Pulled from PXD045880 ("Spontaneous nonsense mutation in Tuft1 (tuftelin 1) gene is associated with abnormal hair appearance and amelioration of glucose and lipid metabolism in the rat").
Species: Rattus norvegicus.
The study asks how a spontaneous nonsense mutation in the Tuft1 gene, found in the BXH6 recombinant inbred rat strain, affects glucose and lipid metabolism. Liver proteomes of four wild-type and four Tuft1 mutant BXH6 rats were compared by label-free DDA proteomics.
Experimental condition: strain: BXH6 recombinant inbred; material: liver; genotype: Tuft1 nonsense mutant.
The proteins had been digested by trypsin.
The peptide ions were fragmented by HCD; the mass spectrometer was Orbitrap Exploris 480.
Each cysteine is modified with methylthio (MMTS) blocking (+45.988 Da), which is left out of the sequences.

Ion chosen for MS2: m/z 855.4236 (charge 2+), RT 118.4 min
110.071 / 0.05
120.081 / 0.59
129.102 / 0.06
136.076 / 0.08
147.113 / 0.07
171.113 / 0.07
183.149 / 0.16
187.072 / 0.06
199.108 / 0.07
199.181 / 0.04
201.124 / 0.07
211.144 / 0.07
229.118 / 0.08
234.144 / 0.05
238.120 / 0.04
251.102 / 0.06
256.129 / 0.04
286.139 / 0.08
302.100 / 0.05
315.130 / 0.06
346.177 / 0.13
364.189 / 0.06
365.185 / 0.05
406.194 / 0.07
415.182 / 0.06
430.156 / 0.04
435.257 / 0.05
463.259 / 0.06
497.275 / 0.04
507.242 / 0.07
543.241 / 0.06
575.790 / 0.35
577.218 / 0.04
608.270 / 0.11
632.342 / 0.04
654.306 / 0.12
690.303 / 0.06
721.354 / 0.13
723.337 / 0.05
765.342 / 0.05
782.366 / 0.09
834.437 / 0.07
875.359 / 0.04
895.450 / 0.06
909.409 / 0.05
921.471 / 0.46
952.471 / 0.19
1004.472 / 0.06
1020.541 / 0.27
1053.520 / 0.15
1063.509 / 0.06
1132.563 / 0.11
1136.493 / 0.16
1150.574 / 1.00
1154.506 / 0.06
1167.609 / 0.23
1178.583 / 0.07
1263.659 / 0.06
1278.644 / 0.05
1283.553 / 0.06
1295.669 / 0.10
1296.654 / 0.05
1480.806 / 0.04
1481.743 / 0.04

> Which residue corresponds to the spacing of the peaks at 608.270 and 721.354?
The difference is 113.084, which corresponds to leucine or isoleucine (L/I), residue mass 113.084.

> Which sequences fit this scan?
LDGEQFVSLLNEMSK (firm)

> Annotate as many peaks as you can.
m/z 120.081: Imm-F
m/z 129.102: y1-H2O
m/z 147.113: y1
m/z 187.072: internal-GE
m/z 201.124: a2
m/z 229.118: b2
m/z 234.144: y2
m/z 286.139: b3
m/z 302.100: internal-DGE
m/z 315.130: internal-GEQ
m/z 365.185: y3
m/z 415.182: b4
m/z 430.156: internal-DGEQ
m/z 543.241: b5
m/z 575.790: y10-NH3 2+
m/z 608.270: y5
m/z 690.303: b6
m/z 721.354: y6
m/z 834.437: y7
m/z 921.471: y8
m/z 1020.541: y9
m/z 1150.574: y10-NH3
m/z 1167.609: y10
m/z 1278.644: y11-NH3
m/z 1295.669: y11

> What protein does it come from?
ATP-binding cassette, subfamily A (ABC1), member 8a (Abca8a, D3ZCF8), residues 821 to 835.

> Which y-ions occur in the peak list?
y1, y2, y3, y5, y6, y7, y8, y9, y10 and y11.

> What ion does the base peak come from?
The ion at m/z 1150.574 is y10-NH3, corresponding to the last 10 residues (FVSLLNEMSK), charge 1+ after loss of ammonia.